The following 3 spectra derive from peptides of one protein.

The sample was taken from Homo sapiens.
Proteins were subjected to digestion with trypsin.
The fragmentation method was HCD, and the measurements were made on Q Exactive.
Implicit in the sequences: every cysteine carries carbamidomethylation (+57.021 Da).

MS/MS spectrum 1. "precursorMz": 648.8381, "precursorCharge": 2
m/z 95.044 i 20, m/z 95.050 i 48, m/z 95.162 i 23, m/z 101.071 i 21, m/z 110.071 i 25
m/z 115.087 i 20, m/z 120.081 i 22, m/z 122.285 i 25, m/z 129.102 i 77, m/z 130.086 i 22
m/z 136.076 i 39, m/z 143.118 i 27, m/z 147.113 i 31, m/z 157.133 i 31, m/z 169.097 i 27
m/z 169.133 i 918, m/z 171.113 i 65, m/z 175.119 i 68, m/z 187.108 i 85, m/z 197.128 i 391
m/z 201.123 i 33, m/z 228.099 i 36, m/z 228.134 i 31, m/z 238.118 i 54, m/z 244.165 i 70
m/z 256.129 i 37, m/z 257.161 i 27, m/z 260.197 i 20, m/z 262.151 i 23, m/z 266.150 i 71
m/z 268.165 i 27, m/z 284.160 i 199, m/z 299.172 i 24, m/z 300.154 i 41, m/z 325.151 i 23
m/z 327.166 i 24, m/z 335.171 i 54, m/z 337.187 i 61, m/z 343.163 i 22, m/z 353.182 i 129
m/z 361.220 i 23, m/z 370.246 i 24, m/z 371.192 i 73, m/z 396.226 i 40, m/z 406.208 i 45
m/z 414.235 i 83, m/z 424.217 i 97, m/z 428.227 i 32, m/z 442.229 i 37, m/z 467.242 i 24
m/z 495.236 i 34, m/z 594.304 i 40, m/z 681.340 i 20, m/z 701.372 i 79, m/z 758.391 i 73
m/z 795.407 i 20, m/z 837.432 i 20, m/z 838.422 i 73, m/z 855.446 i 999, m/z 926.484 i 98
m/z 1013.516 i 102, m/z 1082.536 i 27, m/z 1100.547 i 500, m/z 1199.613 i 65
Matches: {"PVSSAPGPGWVSR": "near certain"}
What each peak is:
- int(AP), 169.097
- a2, 169.133
- y1, 175.119
- int(VS), 187.108
- b2, 197.128
- int(SAP-H2O), 238.118
- int(SAP), 256.129
- y2, 262.151
- b3-H2O, 266.150
- b3, 284.160
- int(SSAP), 343.163
- b4-H2O, 353.182
- y3, 361.220
- b4, 371.192
- a5, 414.235
- b5-H2O, 424.217
- y8 2+, 428.227
- b5, 442.229
- int(PGPGW), 495.236
- int(PGPGWV), 594.304
- y6, 701.372
- y7, 758.391
- y8-H2O, 837.432
- y8-NH3, 838.422
- y8, 855.446
- y9, 926.484
- y10, 1013.516
- y11-H2O, 1082.536
- y11, 1100.547
- y12, 1199.613

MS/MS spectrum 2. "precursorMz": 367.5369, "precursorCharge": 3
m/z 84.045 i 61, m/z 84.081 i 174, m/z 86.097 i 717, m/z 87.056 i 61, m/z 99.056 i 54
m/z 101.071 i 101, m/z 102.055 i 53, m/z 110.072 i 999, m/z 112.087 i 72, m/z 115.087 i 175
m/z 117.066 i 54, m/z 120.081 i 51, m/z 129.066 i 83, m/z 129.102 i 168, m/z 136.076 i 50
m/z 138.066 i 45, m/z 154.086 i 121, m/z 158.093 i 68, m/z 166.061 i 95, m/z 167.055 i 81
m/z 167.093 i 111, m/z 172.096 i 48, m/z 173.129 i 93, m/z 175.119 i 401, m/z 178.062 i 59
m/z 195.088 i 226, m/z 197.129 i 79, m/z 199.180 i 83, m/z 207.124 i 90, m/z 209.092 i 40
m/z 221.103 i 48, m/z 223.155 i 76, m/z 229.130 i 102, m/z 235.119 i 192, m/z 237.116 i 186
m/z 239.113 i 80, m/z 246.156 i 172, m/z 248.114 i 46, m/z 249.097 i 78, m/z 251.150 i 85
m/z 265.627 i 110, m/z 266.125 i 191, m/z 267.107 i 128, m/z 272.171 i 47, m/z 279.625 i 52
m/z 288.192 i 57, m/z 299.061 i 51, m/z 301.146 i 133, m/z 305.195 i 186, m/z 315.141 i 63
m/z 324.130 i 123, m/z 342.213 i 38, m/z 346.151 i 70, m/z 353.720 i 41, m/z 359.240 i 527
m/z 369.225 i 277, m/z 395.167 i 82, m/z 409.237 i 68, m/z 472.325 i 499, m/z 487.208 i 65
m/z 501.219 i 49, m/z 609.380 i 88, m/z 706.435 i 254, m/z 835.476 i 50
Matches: {"AGHEPHLLAR": "near certain"}
What each peak is:
- imm(E-H2O), 84.045
- imm(L/I), 86.097
- a2, 101.071
- imm(E), 102.055
- imm(H), 110.072
- imm(R-NH3), 112.087
- b2, 129.066
- y1-NH3, 158.093
- int(GH-CO), 167.093
- y1, 175.119
- int(GH), 195.088
- int(PH-CO), 207.124
- int(HL-CO), 223.155
- y2-NH3, 229.130
- int(PH), 235.119
- int(HE-CO), 239.113
- y2, 246.156
- b3-H2O, 248.114
- int(HE-H2O), 249.097
- int(HL), 251.150
- b3, 266.125
- int(HE), 267.107
- y5 2+, 305.195
- b6 2+, 315.141
- int(GHE), 324.130
- y3-NH3, 342.213
- y6 2+, 353.720
- y3, 359.240
- b4, 395.167
- y7-H2O 2+, 409.237
- y4, 472.325
- int(HEPH), 501.219
- y5, 609.380
- y6, 706.435
- y7, 835.476

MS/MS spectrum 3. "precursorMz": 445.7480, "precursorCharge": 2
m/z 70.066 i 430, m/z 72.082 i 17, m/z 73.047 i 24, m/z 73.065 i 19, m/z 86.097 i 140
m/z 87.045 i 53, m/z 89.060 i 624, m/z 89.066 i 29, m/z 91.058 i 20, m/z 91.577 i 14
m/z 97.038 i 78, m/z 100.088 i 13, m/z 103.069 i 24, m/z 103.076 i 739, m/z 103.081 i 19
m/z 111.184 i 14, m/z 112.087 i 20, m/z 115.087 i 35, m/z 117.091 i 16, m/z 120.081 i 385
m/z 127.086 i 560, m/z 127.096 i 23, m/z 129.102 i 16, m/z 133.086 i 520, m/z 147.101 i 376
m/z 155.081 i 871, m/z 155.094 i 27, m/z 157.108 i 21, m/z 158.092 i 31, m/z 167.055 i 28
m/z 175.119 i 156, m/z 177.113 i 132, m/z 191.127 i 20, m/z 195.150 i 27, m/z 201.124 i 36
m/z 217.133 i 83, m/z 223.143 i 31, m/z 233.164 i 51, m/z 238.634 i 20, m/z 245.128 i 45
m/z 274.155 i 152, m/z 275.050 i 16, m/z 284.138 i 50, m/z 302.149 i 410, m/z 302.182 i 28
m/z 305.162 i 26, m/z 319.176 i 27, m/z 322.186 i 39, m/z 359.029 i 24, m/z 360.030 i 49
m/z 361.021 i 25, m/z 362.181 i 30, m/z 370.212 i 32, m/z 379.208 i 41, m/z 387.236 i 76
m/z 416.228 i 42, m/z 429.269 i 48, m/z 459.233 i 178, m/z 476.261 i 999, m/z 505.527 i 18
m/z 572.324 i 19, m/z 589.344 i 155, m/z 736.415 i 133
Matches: {"GPFLPGFR": "near certain"}
What each peak is:
- imm(P), 70.066
- imm(L/I), 86.097
- imm(R-NH3), 112.087
- imm(F), 120.081
- a2, 127.086
- b2, 155.081
- y1-H2O, 157.108
- y1-NH3, 158.092
- y1, 175.119
- int(PF-CO), 217.133
- y4 2+, 238.634
- int(PF), 245.128
- a3, 274.155
- b3-H2O, 284.138
- b3, 302.149
- y2-NH3, 305.162
- y2, 322.186
- y3-NH3, 362.181
- y3, 379.208
- y4-NH3, 459.233
- y4, 476.261
- y5-NH3, 572.324
- y5, 589.344
- y6, 736.415

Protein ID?
4-hydroxyphenylpyruvate dioxygenase-like protein (HPDL, Q96IR7).

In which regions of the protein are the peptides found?
GPFLPGFR (140-147), PVSSAPGPGWVSR (148-160), AGHEPHLLAR (300-309).

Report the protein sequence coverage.
The peptides include 31 of the 371 residues of the protein (8%).